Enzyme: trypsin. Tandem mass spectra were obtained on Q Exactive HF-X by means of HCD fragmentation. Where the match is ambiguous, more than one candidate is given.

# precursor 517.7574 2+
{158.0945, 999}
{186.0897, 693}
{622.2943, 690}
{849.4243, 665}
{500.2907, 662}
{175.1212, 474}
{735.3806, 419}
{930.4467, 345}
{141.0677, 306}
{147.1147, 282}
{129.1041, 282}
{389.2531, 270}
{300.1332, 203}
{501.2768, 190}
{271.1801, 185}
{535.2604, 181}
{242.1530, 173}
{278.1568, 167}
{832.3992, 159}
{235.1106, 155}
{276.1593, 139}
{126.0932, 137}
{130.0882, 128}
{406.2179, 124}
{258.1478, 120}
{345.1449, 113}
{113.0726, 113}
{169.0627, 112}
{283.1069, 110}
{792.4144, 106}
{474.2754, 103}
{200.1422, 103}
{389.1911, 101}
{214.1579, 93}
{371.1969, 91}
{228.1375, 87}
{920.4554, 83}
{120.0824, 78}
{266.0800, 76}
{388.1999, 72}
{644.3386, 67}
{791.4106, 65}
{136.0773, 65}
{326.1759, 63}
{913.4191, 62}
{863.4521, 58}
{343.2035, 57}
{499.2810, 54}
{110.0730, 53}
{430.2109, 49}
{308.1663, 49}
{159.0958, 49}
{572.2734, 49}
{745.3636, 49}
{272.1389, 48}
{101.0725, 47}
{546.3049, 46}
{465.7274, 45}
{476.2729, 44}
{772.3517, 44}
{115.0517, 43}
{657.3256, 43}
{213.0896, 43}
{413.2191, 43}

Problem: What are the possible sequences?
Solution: {"NANLSEQMK": 0.99}

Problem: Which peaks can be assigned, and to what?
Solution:
101.0725 immonium Q
129.1041 y1-H2O
130.0882 y1-NH3
147.1147 y1
158.0945 a2
159.0958 a2 M+1
169.0627 b2-NH3
186.0897 b2
200.1422 int(NL-CO)
228.1375 int(NL)
272.1389 a3
278.1568 y2
283.1069 b3-NH3
300.1332 b3
345.1449 int(SEQ)
389.1911 y3-NH3
406.2179 y3
413.2191 b4
535.2604 y4
622.2943 y5
735.3806 y6
832.3992 y7-NH3
849.4243 y7
920.4554 y8

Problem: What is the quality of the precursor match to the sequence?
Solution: The error is +13.5 ppm relative to the theoretical m/z of 517.7504.